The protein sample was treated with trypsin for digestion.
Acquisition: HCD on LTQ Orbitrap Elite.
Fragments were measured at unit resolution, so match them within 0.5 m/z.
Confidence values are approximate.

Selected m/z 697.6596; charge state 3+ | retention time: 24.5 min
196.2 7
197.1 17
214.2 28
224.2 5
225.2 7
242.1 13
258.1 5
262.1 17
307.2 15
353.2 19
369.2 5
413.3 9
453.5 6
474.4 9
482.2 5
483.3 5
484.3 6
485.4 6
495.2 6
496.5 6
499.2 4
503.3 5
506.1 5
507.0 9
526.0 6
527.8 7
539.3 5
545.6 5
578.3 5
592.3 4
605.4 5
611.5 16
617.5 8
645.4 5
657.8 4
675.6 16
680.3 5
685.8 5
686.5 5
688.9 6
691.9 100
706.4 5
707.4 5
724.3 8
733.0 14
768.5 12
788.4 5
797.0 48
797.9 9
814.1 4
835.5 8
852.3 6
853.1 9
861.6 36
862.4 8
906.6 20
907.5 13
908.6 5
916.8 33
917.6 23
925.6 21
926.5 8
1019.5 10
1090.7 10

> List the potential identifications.
1. QIQEGADMQALAEKNSDDK	99%

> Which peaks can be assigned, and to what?
a2 = 214.2; b2-H2O = 224.2; b2-NH3 = 225.2; b2 = 242.1; y2 = 262.1; b3-NH3 = 353.2; b4-NH3 = 482.2; b4 = 499.2; b5-NH3 = 539.3; y5 = 578.3; y12++ = 675.6; parent-H2O+++ = 691.9; y6 = 706.4; y13++ = 733.0; y14++ = 768.5; y15++ = 797.0; y7 = 835.5; y16++ = 861.6; y8 or b17-H2O++ = 906.6; y17-H2O++ or y17-NH3++ = 916.8; y17++ = 925.6; y9 = 1019.5; y10 = 1090.7